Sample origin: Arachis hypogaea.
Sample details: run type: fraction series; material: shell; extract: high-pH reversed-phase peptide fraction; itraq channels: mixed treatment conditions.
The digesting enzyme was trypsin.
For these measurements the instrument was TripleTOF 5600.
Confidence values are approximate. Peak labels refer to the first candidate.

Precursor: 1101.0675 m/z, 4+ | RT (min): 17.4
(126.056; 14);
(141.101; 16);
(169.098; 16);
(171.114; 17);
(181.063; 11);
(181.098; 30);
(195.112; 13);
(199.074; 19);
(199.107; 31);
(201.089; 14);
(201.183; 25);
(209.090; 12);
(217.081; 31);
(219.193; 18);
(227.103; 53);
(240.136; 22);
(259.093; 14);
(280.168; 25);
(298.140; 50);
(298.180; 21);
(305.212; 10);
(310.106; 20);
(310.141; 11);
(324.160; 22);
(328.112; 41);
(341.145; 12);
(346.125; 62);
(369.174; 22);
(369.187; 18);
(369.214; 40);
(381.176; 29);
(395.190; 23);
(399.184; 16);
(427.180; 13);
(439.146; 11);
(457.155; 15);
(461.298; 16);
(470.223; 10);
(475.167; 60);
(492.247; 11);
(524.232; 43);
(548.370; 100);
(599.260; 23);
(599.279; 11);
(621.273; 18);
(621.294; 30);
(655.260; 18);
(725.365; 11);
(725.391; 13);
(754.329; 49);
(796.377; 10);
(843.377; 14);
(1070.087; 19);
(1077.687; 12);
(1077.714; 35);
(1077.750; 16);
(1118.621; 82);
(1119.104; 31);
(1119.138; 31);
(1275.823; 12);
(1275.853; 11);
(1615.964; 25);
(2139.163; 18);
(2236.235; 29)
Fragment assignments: y2 +PK(+304.21) (548.370) | y4 +PK(+304.21) (1077.714) | y6 +PT (1275.823) | y9 +PEN (1615.964) | y14 (2139.163) | y14++ (1070.087) | y15 +P (2236.235) | y15++ (1118.621) | b2 +(+42.01)-SS (217.081) | b3 +E (346.125) | b4 +E (475.167) | b8 (843.377) | b2-H2O (199.074) | b3-H2O (328.112) | b4-H2O (457.155) | b6-H2O (655.260) | b7-H2O (754.329) | internal PAA (240.136) | internal AEP (298.140) | internal PEN (341.145) | internal PAAE (369.174) | internal PTVA (369.214) | internal AEPP (395.190) | internal PEAT (399.184) | internal AEPE (427.180) | internal PEATA (470.223) | internal PPPEA (492.247) | internal PPEAE (524.232) | cleaved tag (305.212)
Match: (+42.01)-SSEEPTVAVEQPAAEPEATAEPPPEAEPENPTPK(+304.21)PK(+304.21) (very likely)
Mods: acetylation on the N-terminus, an iTRAQ 8-plex tag on K34 and an iTRAQ 8-plex tag on K36
Molecular formula: C178[13C]14H302N46[15N]2O69
Bond coverage: 10 of 35
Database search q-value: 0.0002
Precursor neutral mass: 4400.241 Da
Order not fixed by the main ion series: S1-S2, P5-A8, V9-E21, P23-E27, P28-N30, P31-T32, P33-K34, P35-K36